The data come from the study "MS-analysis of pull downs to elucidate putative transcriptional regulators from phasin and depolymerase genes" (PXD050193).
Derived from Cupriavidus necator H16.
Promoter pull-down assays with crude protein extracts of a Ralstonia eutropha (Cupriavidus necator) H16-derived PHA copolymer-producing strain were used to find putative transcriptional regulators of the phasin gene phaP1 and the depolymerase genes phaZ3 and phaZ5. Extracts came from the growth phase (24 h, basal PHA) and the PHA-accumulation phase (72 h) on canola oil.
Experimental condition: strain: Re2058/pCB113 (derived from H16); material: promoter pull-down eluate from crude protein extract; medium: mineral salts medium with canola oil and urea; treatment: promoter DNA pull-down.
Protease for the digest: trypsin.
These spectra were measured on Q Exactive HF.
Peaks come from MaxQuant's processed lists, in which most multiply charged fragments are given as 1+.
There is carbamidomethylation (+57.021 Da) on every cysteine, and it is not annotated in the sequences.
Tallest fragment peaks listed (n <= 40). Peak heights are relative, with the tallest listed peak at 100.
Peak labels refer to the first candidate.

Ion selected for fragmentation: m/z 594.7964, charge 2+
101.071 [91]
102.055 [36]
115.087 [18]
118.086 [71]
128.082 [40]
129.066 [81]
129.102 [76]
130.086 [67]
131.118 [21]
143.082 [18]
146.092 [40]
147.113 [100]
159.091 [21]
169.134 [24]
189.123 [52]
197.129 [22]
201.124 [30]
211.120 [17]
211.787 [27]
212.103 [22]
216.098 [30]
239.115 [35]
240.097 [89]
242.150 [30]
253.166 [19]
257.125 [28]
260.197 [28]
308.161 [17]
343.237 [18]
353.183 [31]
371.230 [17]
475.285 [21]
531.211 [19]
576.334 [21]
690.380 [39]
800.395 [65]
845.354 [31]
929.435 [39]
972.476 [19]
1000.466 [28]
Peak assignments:
y1 +V: 118.086
y2 +A: 189.123
b7: 800.395
b8 +E: 929.435
b9 +A: 1000.466
y3-H2O: 242.150
b2-NH3: 253.166
a9: 972.476
Q immonium: 101.071
E immonium: 102.055
What it could be: {"IRTGEQDEAAV": "90%"}
Molecular formula: C48H81N15O20
Cleavages seen: 4 of 10
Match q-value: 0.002
Taxon: Cupriavidus necator
Precursor neutral mass: 1187.578 Da
Residues the ladder does not order: I1-D7